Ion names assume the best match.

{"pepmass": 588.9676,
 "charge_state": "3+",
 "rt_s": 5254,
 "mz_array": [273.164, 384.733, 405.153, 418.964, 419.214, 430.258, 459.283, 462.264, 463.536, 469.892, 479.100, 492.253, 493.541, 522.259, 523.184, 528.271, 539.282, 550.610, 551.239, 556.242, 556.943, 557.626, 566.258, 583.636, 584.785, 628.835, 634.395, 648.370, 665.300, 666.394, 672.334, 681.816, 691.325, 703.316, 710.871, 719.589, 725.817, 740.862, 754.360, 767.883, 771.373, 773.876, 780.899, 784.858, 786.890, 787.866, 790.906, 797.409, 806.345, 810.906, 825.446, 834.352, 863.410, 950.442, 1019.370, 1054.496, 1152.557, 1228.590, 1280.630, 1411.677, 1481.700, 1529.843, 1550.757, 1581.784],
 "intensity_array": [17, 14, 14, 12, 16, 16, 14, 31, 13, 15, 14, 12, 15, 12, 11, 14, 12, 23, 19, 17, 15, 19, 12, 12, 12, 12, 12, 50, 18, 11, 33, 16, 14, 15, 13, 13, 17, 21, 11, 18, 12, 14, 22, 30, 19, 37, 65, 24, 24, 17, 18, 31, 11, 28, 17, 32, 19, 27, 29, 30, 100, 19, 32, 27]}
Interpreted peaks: 462.264 -> y4, 648.370 -> y6 +SV, 1054.496 -> y10, 584.785 -> y11^2 +N, 1481.700 -> y14 +AIE, 790.906 -> y15^2 +V
Proposed sequence: AIVAIENPADVSVISSR with an aluminium ion in place of three protons (+23.958 Da); the site is not settled (35%)
Measured neutral mass: 1763.881 Da

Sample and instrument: The biological source of the sample is Homo sapiens. Sample conditions: material: esophageal biopsy. The protease used was trypsin. Note that the instrument was timsTOF Pro 2.